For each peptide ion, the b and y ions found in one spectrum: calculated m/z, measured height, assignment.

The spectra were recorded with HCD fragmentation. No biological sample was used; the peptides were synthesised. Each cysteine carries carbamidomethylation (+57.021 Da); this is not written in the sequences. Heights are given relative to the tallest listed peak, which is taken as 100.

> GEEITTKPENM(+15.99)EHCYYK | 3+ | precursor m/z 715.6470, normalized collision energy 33
picco 147.1128: 12 y1
picco 187.0713: 100 b2
picco 310.1761: 12 y2
picco 316.1139: 59 b3
picco 385.6682: 3 y5++
picco 429.1980: 5 b4
picco 473.2395: 7 y3
picco 530.2457: 3 b5
picco 580.7286: 4 y8++
picco 631.2933: 2 b6
picco 633.2701: 11 y4
picco 688.3059: 1 b12++
picco 693.7763: 37 y10++
picco 757.8238: 16 y11++
picco 770.3290: 10 y5
picco 808.3476: 14 y12++
picco 836.8507: 1 b14++
picco 858.8715: 43 y13++
picco 899.3716: 5 y6
picco 915.4135: 16 y14++
picco 979.9348: 8 y15++
picco 1046.4070: 2 y7
picco 1160.4500: 3 y8
picco 1289.4926: 2 y9
picco 1386.5453: 26 y10

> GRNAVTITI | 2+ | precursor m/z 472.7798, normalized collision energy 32
picco 132.1019: 44 y1
picco 214.1299: 3 b2
picco 233.1496: 100 y2
picco 300.1666: 7 b6++
picco 328.1728: 3 b3
picco 399.2099: 10 b4
picco 407.2325: 12 b8++
picco 498.2783: 34 b5
picco 599.3260: 100 b6
picco 712.4100: 82 b7
picco 813.4577: 25 b8

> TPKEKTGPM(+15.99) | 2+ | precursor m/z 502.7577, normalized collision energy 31
picco 166.0532: 17 y1
picco 199.1077: 19 b2
picco 263.1060: 21 y2
picco 320.1275: 10 y3
picco 327.2027: 6 b3
picco 371.7083: 13 b7++
picco 403.7075: 69 y7++
picco 420.2347: 19 b8++
picco 421.1751: 7 y4
picco 452.2339: 100 y8++
picco 456.2453: 5 b4
picco 549.2701: 9 y5
picco 678.3127: 28 y6
picco 685.3879: 3 b6
picco 742.4094: 13 b7
picco 806.4077: 30 y7
picco 903.4604: 5 y8